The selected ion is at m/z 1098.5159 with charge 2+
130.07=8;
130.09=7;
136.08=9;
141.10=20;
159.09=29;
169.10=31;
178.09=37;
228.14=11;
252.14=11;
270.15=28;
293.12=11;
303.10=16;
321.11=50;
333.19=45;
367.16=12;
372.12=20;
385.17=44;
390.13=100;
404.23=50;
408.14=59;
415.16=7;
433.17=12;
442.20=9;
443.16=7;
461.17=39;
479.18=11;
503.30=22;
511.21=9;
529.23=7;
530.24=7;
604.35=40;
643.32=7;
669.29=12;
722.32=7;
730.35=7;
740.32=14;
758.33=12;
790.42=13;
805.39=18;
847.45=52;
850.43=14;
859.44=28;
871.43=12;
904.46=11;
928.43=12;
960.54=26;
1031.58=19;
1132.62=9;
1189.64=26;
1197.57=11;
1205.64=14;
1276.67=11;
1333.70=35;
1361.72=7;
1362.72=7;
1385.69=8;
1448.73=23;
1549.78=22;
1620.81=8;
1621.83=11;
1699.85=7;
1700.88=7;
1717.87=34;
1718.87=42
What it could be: {"(+42.01)-YDSAPATDGSGTALGWTVAWK": "85%"}
Modifications: acetylation on the N-terminus
Elemental formula: C99H142N24O33
Matched intensity: 79%
Backbone bonds with an ion: 18 of 20
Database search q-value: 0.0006
From protein: Streptavidin (P22629)
Protein positions: 84-104
Neutral mass: 2195.017 Da
Identified fragments: 333.19 y_2 +WK, 404.23 y_3 +A, 503.30 y_4 +V, 604.35 y_5 +T, 790.42 y_6 +W, 847.45 y_7 +G, 960.54 y_8 +L, 1031.58 y_9 +A, 1132.62 y_10 +T, 1189.64 y_11 +G, 1276.67 y_12 +S, 1333.70 y_13 +G, 1448.73 y_14 +D, 1549.78 y_15 +T, 1620.81 y_16 +A, 1717.87 y_17 +P, 859.44 y_17++, 321.11 b_2 +(+42.01)-YD, 408.14 b_3 +S, 479.18 b_4 +A, 130.09 y_1-NH3, 1699.85 y_17-H2O, 850.43 y_17-H2O++, 303.10 b_2-H2O, 390.13 b_3-H2O, 461.17 b_4-H2O, 178.09 a_1, 293.12 a_2, 141.10 AP-CO internal, 169.10 AP internal, 252.14 PAT-H2O internal, 270.15 PAT internal, 385.17 PATD internal, 442.20 PATDG internal, 529.23 PATDGS internal, 136.08 immonium Y, 159.09 immonium W, 1718.87 y_17 iso1

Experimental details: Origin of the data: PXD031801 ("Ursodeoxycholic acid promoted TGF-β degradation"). The origin of the sample is Mus musculus. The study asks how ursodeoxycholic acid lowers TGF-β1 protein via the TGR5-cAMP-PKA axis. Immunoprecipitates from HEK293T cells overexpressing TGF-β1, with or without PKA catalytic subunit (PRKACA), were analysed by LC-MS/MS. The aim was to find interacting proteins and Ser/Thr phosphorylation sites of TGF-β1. Sample conditions: strain: HEK293T; material: immunoprecipitate from cells. Peptides were produced with trypsin as the protease. Spectra were acquired by HCD fragmentation; the instrument was Orbitrap Fusion Lumos.